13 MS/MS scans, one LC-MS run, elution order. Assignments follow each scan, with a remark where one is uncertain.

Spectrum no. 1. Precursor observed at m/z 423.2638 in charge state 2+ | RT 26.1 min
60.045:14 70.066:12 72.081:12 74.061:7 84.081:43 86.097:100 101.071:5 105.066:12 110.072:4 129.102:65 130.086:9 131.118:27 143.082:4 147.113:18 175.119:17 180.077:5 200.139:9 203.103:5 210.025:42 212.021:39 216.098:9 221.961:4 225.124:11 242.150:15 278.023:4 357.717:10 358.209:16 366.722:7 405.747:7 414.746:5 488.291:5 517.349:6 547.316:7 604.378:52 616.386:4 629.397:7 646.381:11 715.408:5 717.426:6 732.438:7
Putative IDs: {"KAVVSSVR": "very likely, 85%"}
Fragment matches: y1 = 175.119, y5 = 547.316, y6 = 646.381, y7 = 717.426, b2 = 200.139, precursor-NH3²⁺ = 414.746, S immonium = 60.045, V immonium = 72.081, K-NH3 immonium = 84.081

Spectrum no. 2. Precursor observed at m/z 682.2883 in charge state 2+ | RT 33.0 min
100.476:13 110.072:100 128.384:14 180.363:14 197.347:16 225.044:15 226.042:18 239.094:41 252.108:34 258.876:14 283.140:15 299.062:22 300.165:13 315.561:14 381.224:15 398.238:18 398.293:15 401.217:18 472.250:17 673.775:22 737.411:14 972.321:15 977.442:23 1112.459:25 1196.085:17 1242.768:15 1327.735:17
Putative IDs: {"GGHFDSGEELC[Carbamidomethyl]R": "toss-up, 60%"}
Fragment matches: y9 = 1112.459, b3 = 252.108, precursor-NH3²⁺ = 673.775, H immonium = 110.072

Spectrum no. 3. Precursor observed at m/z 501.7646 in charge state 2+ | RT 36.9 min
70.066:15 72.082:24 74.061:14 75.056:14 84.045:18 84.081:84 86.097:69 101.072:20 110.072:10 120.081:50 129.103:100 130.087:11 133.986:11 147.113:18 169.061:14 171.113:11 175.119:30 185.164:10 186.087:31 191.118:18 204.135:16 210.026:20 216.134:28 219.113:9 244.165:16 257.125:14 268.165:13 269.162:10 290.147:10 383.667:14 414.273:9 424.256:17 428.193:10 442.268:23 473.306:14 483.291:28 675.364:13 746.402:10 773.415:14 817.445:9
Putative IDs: {"GQAAALASKAD": "very likely, 90%"}
Fragment matches: y7 = 675.364, y8 = 746.402, y9 = 817.445, b2 = 186.087, b3 = 257.125, b2-NH3 = 169.061, Q-NH3 immonium = 84.045, K-NH3 immonium = 84.081, L/I immonium = 86.097, Q immonium = 101.072

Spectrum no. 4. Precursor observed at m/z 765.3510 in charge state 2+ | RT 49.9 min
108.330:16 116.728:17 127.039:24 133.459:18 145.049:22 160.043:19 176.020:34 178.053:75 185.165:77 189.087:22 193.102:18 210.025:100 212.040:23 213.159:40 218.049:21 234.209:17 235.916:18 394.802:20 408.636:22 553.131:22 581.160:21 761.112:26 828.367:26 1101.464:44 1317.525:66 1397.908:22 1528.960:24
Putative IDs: {"LVSEGSESDQYTSK": "toss-up, 60%"}
Fragment matches: y7 = 828.367, y10 = 1101.464, y12 = 1317.525, b2 = 213.159, a2 = 185.165

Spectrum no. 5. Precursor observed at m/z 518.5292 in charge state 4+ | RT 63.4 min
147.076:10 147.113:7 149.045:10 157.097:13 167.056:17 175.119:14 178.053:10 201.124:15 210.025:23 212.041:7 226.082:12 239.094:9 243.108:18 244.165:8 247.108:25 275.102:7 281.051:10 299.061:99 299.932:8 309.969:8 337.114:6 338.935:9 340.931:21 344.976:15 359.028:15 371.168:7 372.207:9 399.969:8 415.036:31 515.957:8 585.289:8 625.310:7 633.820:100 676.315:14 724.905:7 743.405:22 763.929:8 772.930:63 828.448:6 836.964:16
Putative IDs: {"GVNQQPPRPKPEPVDREK": "very likely, 90%"}
Fragment matches: y1 = 147.113, y6 = 743.405, y6²⁺ = 372.207, y13²⁺ = 772.930, y14²⁺ = 836.964, b2 = 157.097, y13-H2O²⁺ = 763.929, y14-NH3²⁺ = 828.448, int NQQ = 371.168

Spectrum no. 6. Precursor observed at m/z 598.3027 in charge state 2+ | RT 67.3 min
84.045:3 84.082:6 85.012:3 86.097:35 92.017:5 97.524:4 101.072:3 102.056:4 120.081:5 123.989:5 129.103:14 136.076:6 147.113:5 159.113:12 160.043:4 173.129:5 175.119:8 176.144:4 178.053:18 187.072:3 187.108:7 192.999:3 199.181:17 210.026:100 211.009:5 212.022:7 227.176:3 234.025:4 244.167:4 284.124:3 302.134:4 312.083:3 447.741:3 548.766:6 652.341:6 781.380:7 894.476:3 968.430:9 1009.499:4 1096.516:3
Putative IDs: {"VSDLESKFDR": "near certain, 99%"}
Fragment matches: y1 = 175.119, y5 = 652.341, y6 = 781.380, y7 = 894.476, y7²⁺ = 447.741, y8 = 1009.499, y9 = 1096.516, y9²⁺ = 548.766, b2 = 187.108, b3 = 302.134, b3-H2O = 284.124, a2 = 159.113, E-H2O immonium = 84.045, K-NH3 immonium = 84.082, L/I immonium = 86.097, E immonium = 102.056, F immonium = 120.081

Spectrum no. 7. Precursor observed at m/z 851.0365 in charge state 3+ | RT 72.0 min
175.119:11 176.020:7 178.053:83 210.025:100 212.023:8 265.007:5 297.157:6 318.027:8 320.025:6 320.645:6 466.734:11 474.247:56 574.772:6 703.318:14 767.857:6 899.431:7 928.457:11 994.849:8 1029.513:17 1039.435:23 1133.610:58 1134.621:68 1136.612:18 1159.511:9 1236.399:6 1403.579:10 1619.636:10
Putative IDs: {"LAEDRQGEMEEDTDTKNDPMAR": "very likely, 90%"}
Fragment matches: y1 = 175.119, y4 = 474.247, y6 = 703.318, y8²⁺ = 466.734, y10²⁺ = 574.772, b8 = 899.431, b10 = 1159.511, b12 = 1403.579, b14 = 1619.636, b18²⁺ = 1039.435

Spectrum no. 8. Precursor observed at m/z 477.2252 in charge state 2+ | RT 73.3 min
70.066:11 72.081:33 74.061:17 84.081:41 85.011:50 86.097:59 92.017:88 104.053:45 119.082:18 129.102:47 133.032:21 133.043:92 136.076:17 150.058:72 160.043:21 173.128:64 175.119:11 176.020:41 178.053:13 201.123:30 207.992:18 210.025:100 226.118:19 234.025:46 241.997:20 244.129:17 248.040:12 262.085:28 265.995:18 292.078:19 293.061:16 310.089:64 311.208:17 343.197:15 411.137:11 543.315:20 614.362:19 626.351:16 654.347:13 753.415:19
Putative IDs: {"TC[Carbamidomethyl]FETPAK": "toss-up, 60%"}
Fragment matches: b2 = 262.085, y1-H2O = 129.102, y2-NH3 = 201.123, a1 = 74.061, P immonium = 70.066, K-NH3 immonium = 84.081, C(cam) immonium = 133.043

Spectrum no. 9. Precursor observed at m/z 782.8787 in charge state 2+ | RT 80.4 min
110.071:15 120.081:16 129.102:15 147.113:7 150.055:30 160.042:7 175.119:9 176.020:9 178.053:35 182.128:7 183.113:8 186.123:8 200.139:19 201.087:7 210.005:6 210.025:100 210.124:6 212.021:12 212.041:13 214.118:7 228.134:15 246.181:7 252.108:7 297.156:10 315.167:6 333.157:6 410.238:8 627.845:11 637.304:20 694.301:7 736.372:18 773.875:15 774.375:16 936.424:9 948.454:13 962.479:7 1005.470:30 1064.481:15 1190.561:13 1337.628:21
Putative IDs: {"QVFGQGPDVGNQYR": "near certain, 99%"}
Fragment matches: y1 = 175.119, y5 = 637.304, y6 = 736.372, y8 = 948.454, y9 = 1005.470, y11 = 1190.561, y12 = 1337.628, b2 = 228.134, b2-H2O = 210.124, a2 = 200.139, precursor-H2O²⁺ = 773.875, int FGQ = 333.157, F immonium = 120.081, precursor-H2O²⁺+i = 774.375

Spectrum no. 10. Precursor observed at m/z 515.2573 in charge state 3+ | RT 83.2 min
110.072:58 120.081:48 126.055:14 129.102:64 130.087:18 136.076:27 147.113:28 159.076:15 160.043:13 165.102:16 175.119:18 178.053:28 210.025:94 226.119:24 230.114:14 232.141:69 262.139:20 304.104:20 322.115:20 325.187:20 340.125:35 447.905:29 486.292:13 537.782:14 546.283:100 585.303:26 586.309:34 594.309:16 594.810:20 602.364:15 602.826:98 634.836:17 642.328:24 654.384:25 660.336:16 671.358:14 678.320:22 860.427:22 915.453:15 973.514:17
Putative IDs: {"DSHLGSRLPAYDGR": "very likely, 90%"}
Fragment matches: y1 = 175.119, y2 = 232.141, y6 = 678.320, y10²⁺ = 546.283, y11²⁺ = 602.826, y12²⁺ = 671.358, y12³⁺ = 447.905, b3 = 340.125, y11-NH3²⁺ = 594.309, b3-H2O = 322.115, H immonium = 110.072, Y immonium = 136.076, y11-NH3²⁺+i = 594.810

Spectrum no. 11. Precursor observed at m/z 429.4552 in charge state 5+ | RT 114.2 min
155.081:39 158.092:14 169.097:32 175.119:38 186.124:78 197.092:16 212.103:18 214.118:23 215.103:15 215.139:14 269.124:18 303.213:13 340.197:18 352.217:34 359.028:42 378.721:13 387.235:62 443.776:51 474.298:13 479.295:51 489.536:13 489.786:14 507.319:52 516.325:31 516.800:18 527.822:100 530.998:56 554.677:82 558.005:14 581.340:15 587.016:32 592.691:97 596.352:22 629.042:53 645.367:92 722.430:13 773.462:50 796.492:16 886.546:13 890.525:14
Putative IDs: {"GPNVNAAVRPLPALKENVKR": "near certain, 99%"}
Fragment matches: y1 = 175.119, y2 = 303.213, y4 = 516.325, y5 = 645.367, y6 = 773.462, y6²⁺ = 387.235, y7 = 886.546, y7²⁺ = 443.776, y8²⁺ = 479.295, y9²⁺ = 527.822, y9³⁺ = 352.217, y12³⁺ = 474.298, y13³⁺ = 507.319, y14³⁺ = 530.998, y15³⁺ = 554.677, y16³⁺ = 592.691, b2 = 155.081, b3 = 269.124, y1-NH3 = 158.092, y6-NH3²⁺ = 378.721, int PA = 169.097, int NV-CO = 186.124, int PN = 212.103, int NV = 214.118

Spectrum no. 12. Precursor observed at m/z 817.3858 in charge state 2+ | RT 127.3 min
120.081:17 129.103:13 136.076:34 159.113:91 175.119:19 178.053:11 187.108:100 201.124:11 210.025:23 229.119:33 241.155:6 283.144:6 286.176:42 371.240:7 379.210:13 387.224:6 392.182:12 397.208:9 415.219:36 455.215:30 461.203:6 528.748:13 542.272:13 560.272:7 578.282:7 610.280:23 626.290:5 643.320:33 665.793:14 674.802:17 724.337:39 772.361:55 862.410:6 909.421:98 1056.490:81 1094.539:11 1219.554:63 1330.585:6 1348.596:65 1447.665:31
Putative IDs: {"SVVEYFHETYGFR": "near certain, 99%"}
Fragment matches: y1 = 175.119, y3 = 379.210, y4 = 542.272, y5 = 643.320, y6 = 772.361, y7 = 909.421, y7²⁺ = 455.215, y8 = 1056.490, y8²⁺ = 528.748, y9 = 1219.554, y9²⁺ = 610.280, y10 = 1348.596, y10²⁺ = 674.802, y11 = 1447.665, y11²⁺ = 724.337, b2 = 187.108, b3 = 286.176, b4 = 415.219, b5 = 578.282, b7 = 862.410, y5-NH3 = 626.290, y10-H2O = 1330.585, y10-H2O²⁺ = 665.793, b4-H2O = 397.208, b5-H2O = 560.272, a2 = 159.113, a4 = 387.224, int VE-CO = 201.124, int VE = 229.119, int VEY = 392.182, F immonium = 120.081, Y immonium = 136.076

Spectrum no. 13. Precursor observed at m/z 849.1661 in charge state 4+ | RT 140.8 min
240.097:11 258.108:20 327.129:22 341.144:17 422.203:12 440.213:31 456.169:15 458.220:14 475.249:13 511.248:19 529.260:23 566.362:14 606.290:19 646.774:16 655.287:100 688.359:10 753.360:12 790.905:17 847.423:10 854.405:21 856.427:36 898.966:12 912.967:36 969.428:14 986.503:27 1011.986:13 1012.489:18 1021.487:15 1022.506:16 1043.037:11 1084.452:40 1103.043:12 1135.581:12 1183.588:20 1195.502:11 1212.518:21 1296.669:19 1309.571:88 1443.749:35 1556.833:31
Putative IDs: {"EQSLAPFDKLHTGVGMIFLPQDDTFMQEAK": "near certain, 99%"}
Fragment matches: y4 = 475.249, y5 = 606.290, y6 = 753.360, y7 = 854.405, y8 = 969.428, y9 = 1084.452, y10 = 1212.518, y11 = 1309.571, y11²⁺ = 655.287, b2 = 258.108, b4 = 458.220, b5 = 529.260, b15²⁺ = 790.905, b16²⁺ = 856.427, b17²⁺ = 912.967, b18²⁺ = 986.503, b19²⁺ = 1043.037, b23³⁺ = 847.423, y10-NH3 = 1195.502, y11-NH3²⁺ = 646.774, b2-H2O = 240.097, b3-H2O = 327.129, b4-H2O = 440.213, b5-H2O = 511.248, int PQD = 341.144, int PQDD = 456.169

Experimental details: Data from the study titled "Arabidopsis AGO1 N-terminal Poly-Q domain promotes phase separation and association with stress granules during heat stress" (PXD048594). The sample comes from Arabidopsis thaliana. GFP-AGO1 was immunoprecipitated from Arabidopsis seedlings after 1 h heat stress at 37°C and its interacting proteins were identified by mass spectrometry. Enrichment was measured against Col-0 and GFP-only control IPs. Experimental condition: material: seedlings, GFP immunoprecipitate. enzyme=trypsin. Instrument = Q Exactive Plus.